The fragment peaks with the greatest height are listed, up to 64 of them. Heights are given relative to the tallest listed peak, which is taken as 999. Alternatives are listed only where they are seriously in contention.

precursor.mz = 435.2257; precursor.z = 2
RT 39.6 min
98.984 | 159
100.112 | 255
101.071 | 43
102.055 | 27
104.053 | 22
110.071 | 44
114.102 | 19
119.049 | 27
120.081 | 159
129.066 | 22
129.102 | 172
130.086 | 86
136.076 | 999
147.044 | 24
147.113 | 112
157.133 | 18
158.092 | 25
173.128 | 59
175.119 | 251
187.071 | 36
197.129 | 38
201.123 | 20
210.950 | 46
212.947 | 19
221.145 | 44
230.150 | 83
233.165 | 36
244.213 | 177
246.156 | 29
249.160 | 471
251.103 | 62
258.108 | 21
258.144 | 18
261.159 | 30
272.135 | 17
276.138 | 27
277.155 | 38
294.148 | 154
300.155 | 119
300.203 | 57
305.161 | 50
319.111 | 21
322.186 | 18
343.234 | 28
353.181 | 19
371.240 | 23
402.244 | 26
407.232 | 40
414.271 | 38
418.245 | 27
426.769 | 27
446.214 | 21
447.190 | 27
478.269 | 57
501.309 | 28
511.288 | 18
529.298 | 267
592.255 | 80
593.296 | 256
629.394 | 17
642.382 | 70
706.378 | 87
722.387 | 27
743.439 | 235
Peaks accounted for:
ion	m/z
y1 +K	147.113
y2 +M[Oxidation]	294.148
y3 +L	407.232
y4 +A	478.269
y5 +D	593.296
y6 +I	706.378
b2 +YI	277.155
y1-H2O	129.102
y1-NH3	130.086
y2-CH4SO	230.150
y2-H2O	276.138
y3-CH4SO	343.234
y4-CH4SO	414.271
y5-CH4SO	529.298
y6-CH4SO	642.382
a2	249.160
internal DA	187.071
internal IDA	300.155
internal DALM[Oxidation]	447.190
immonium M	104.053
immonium Y	136.076
Likeliest peptide: YIDALM[Oxidation]K
Reliability: high, 99%
Monoisotopic mass: 868.4364 Da
Precursor error: +0.5 ppm
Explained intensity: 57%
Protein: isoleucine--tRNA ligase (EHI_177660, C4LY19)
Location: 899-905

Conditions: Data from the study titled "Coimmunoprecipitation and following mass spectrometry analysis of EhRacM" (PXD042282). The sample was obtained from Entamoeba histolytica HM-1:IMSS. Sample details: strain: HM-1:IMSS; material: trophozoites; genotype: empty vector (pEhEx-HA mock); treatment: DSP crosslinking; medium: BIS medium; extract: anti-HA co-immunoprecipitation eluate. Peptides were generated by digestion with trypsin. What were the spectra measured on? Orbitrap Fusion Lumos.